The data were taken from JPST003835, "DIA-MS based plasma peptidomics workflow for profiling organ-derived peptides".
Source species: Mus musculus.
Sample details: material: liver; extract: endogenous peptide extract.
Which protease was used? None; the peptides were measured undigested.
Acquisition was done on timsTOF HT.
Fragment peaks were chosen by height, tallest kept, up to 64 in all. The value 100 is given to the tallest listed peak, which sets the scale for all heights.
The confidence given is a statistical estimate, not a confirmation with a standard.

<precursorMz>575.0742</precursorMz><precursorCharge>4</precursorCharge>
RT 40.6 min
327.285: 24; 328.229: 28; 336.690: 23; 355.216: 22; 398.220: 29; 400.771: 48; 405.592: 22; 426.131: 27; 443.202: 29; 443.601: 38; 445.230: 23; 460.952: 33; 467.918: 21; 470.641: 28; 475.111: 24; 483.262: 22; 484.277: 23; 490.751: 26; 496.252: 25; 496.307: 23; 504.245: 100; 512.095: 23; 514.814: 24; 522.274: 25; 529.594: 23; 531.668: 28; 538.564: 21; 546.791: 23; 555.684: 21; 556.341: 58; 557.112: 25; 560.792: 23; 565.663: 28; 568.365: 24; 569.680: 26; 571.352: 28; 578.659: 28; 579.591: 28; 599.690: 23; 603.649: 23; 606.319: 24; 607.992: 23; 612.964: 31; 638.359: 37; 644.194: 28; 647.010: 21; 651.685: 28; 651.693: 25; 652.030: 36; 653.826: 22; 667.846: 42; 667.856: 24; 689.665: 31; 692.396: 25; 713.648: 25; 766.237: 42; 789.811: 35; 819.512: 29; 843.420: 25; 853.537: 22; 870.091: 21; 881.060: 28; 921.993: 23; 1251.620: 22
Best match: HLRDQYGHLVNIYTKLLLT
Confidence in the match: weak, 60%
Close rivals: none found
Measured neutral mass: 2296.268 Da
Marked peaks: 522.274 [b4], 504.245 [b8^2], 560.792 [b9^2], 445.230 [b11^3], 328.229 [y3-18]